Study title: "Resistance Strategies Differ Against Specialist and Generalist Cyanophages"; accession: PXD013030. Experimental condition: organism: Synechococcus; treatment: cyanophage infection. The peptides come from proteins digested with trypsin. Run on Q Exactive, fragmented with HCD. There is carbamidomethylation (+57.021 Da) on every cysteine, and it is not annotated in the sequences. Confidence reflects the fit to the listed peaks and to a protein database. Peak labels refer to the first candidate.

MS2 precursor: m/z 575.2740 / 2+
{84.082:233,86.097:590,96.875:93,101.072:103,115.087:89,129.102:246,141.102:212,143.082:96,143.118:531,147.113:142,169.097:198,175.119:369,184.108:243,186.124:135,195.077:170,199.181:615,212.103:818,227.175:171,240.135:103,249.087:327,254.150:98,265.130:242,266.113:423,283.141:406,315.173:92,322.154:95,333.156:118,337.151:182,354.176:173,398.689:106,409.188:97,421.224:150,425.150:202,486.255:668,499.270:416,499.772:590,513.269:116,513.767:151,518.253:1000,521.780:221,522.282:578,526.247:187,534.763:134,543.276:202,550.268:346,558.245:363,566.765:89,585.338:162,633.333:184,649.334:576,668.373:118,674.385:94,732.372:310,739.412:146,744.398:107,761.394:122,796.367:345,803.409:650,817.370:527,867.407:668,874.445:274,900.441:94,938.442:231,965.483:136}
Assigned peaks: y9²⁺ at 518.25, b2 at 212.10, y9-CH4SO²⁺ at 486.26, y7 at 867.41, y7-CH4SO at 803.41, y5 at 649.33, b3-NH3 at 266.11, b3 at 283.14, y1 at 175.12, y4 at 550.27, y6 at 796.37, y6-CH4SO at 732.37, y8-CH4SO at 874.45, a2 at 184.11, b3-H2O at 265.13, y8 at 938.44, p-CH4SO²⁺ at 543.28, b4-NH3 at 337.15, b4 at 354.18, b2-NH3 at 195.08, y5-CH4SO at 585.34, y3 at 421.22, y6²⁺ at 398.69, PAA internal at 240.14, y2 at 322.15, p-NH3²⁺ at 566.77
Interpretation: NPAAM[Oxidation]VEVM[Oxidation]R
Confidence in the match: confident, 99%
Competing matches: -
Theoretical neutral mass: 1148.5318 Da; Bond coverage: 9 of 9; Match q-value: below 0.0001